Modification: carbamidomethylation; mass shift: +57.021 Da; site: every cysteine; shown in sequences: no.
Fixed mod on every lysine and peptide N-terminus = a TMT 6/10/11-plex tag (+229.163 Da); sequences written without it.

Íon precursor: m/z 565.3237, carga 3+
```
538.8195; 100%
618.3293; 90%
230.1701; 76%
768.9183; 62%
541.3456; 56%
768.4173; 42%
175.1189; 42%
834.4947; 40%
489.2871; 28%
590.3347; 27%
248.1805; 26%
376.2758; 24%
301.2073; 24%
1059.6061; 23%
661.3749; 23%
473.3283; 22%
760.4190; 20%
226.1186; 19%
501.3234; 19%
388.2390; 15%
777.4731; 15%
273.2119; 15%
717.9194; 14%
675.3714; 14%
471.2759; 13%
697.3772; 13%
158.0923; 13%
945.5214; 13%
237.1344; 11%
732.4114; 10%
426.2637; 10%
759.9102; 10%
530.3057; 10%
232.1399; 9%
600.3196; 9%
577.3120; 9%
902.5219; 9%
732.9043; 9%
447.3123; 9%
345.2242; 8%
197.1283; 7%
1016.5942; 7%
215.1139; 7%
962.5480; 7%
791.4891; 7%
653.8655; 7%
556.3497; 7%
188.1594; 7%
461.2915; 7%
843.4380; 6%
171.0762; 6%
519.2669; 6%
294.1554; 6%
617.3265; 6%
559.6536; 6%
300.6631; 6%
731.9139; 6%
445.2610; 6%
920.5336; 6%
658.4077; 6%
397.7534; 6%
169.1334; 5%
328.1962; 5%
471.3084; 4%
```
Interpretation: ASTEPQGPRPVLGR (prob. 0.99)
Mods: only the fixed ones
Theoretical neutral mass: 1692.9474 Da
Precursor error: +1.1 ppm
Explained intensity: 68%
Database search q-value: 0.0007
Protein's organism: Homo sapiens
Residues whose order the peaks leave open: P5-Q6, P8-R9, P10-V11
Identified fragments:
ion	m/z
y_1	175.12
y_2	232.14
y_3	345.22
y_5	541.35
y_7 2+	397.75
y_8 2+	426.26
y_10 2+	538.82
y_12 2+	653.87
y_13 2+	697.38
b_1	301.21
b_2	388.24
b_3	489.29
b_4	618.33
b_6	843.44
b_9 2+	577.31
b_11 2+	675.37
b_12 2+	731.91
b_13 2+	760.42
y_1-NH3	158.09
y_2-NH3	215.11
y_3-NH3	328.20
y_7-NH3	777.47
y_8-NH3	834.49
y_9-NH3	962.55
y_10-NH3	1059.61
y_10-NH3 2+	530.31
b_3-H2O	471.28
b_4-H2O	600.32
b_10-NH3 2+	617.33
a_1	273.21
a_3	461.29
a_4	590.33
internal-PV-CO	169.13
internal-PV	197.13
internal-PQ	226.12
intact tag	230.17
b_12 2+ M+1	732.41

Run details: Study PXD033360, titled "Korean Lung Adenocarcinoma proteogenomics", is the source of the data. The analysed material came from Homo sapiens. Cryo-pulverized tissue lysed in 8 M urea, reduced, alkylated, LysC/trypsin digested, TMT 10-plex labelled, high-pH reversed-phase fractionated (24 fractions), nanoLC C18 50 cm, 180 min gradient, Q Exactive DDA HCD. Sample details: material: lung tissue; clinical group: never-smoker lung adenocarcinoma without EGFR or ALK alteration; extract: tryptic peptides, high-pH reversed-phase fraction, global proteome; fraction: 7. enzyme=trypsin. For these measurements the instrument was Q Exactive and fragmentation was done by HCD.